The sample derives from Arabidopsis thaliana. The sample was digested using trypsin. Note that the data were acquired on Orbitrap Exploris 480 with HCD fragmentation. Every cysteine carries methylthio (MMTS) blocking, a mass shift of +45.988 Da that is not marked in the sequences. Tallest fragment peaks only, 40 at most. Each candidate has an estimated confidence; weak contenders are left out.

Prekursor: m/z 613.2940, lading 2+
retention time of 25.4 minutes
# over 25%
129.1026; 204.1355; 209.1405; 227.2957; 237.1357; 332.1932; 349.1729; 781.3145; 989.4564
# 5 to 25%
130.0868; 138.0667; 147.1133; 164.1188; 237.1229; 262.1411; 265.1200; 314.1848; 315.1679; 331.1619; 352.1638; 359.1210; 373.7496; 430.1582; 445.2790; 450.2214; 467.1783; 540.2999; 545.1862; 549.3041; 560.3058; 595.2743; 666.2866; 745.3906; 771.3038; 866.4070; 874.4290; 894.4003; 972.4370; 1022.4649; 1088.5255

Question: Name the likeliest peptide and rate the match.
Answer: HVDENADIQGK
P(correct): 0.99
Other possibilities: none found

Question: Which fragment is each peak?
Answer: a2 at 209.14 | b7 at 781.31 | b2 at 237.14 | y9 at 989.46 | y2 at 204.14 | y1-18 at 129.10 | y3 at 332.19 | y1 at 147.11 | y4 at 445.28 | y3-17 at 315.17 | b8 at 894.40 | y10 at 1088.53 | y5 at 560.31 | b3 at 352.16 | y8 at 874.43 | b6 at 666.29 | y3-18 at 314.18 | DENA internal at 430.16 | b9 at 1022.46 | y1-17 at 130.09 | y9-17 at 972.44 | a8 at 866.41 | y7 at 745.39 | DEN internal at 359.12

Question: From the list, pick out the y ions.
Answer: y1, y2, y3, y4, y5, y7, y8, y9 and y10.